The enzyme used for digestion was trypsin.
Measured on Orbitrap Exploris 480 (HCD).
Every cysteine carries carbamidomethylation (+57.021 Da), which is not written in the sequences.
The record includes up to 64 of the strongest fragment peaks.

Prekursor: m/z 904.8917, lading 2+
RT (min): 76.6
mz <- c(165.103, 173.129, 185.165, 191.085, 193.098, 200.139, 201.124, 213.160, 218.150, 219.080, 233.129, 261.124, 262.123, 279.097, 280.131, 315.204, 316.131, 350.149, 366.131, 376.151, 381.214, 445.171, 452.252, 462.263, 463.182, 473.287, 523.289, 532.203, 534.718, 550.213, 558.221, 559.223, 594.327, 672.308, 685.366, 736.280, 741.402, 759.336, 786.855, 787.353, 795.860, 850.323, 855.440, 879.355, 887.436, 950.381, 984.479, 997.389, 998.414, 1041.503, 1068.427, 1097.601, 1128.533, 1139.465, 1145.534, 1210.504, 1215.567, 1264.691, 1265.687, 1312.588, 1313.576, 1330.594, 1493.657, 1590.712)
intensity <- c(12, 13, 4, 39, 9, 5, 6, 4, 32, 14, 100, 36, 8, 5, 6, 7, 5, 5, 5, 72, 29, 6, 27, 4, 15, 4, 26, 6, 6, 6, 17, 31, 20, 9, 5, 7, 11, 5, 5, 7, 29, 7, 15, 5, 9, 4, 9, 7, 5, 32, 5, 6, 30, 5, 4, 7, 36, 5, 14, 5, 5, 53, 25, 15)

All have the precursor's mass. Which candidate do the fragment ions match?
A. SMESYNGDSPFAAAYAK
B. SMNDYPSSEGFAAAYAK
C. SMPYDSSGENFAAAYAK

C

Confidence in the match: 99%
Peak labels:
191.085,a2
200.139,y2-18
201.124,y2-17
218.150,y2
219.080,b2
233.129,internal PY-28
261.124,internal PY
279.097,internal YD
316.131,b3
366.131,internal YDS
376.151,internal PYD
381.214,y3
452.252,y4
463.182,internal PYDS
523.289,y5
550.213,internal PYDSS
594.327,y6
741.402,y7
786.855,y15-18(2+)
787.353,y15-17(2+)
795.860,y15(2+)
855.440,y8
984.479,y9
1041.503,y10
1128.533,y11
1215.567,y12
1312.588,y13-18
1313.576,y13-17
1330.594,y13
1493.657,y14
1590.712,y15